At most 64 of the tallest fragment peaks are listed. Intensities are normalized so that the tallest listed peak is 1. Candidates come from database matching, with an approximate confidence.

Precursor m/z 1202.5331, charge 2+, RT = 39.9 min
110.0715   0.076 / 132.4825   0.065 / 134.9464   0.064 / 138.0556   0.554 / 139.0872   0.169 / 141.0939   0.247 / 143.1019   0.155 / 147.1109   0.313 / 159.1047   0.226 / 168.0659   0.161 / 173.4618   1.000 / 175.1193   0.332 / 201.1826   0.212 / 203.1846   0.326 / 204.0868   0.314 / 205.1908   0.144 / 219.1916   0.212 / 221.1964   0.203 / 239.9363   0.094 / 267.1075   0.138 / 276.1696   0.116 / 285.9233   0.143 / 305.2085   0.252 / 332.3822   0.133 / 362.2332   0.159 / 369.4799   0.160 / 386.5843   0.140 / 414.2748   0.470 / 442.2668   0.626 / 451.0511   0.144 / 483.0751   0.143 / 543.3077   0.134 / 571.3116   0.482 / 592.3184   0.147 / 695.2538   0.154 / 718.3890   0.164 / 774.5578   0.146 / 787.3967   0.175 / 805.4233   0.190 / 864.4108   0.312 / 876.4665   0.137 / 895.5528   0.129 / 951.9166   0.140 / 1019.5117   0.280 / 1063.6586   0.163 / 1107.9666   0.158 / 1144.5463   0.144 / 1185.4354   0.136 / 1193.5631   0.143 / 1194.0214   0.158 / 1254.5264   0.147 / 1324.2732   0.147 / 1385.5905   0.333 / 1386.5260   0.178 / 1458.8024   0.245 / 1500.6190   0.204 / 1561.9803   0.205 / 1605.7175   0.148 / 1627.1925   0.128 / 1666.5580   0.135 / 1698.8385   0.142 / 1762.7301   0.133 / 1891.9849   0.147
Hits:
  [+304.2054]-HEFSVDMTC[+57.0215]EGC[+57.0215]SNAVTR, 99%
Modified residues: an iTRAQ 8-plex tag on the N-terminus, carbamidomethylation on C9 and carbamidomethylation on C12; Calculated mass: 2403.0560 Da; Mass error: -1.8 ppm; Measured neutral mass: 2403.052 Da; Residues whose order the peaks leave open: V5-D6, T8-E10, G11-V16
Annotated peaks: 442.2668 [b1], 571.3116 [b2], 414.2748 [a1], 175.1193 [y1], 864.4108 [y8], 1019.5117 [b6], 805.4233 [b4], 787.3967 [b4-H2O], 718.3890 [b3], 1194.0214 [precursor-NH3 2+], 1254.5264 [y11], 276.1696 [y2], 110.0715 [imm(H)]

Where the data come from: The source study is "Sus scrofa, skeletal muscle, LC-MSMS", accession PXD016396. The sample material stems from Sus scrofa domesticus. Recorded for this sample: run type: fraction series; strain: Duroc x Landrace x Large White crossbred; material: longissimus dorsi skeletal muscle; multiplexed diets: control (1.31% lysine), lysine deficiency (0.83% lysine), lysine rescue, pooled reference; fraction: 10. The proteins had been digested by trypsin. Instrument used: Orbitrap Fusion. Fragmentation used: HCD.